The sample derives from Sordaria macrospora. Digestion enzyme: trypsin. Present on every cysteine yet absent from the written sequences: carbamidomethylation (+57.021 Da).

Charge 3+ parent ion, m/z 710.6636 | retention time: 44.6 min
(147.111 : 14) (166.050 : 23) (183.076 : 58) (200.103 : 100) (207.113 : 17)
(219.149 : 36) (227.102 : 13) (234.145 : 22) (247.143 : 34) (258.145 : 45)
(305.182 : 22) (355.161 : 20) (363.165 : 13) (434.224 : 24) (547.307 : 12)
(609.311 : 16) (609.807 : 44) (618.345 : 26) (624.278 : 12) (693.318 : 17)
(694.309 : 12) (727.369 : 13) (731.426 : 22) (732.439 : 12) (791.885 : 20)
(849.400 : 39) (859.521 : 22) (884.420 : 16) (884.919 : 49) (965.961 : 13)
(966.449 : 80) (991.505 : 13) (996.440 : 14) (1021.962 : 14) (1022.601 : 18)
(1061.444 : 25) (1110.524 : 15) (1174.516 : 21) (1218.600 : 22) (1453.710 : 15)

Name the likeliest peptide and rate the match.
AQYADEDDAEYKLAIEASK - 0.90

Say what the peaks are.
147.111 y1
234.145 y2
305.182 y3
434.224 y4
547.307 y5
618.345 y6
731.426 y7
859.521 y8
1022.601 y9
884.420 y16 2+
965.961 y17 2+
200.103 b2
363.165 b3
183.076 b2-NH3

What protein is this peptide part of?
ENTH domain-containing protein (SMACR_03415, A0A8S8ZF98), residues 176 to 194.

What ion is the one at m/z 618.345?
The identity of the m/z 618.345 peak is y6: the last 6 residues (AIEASK), charge 1+.

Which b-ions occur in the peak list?
b2 and b3.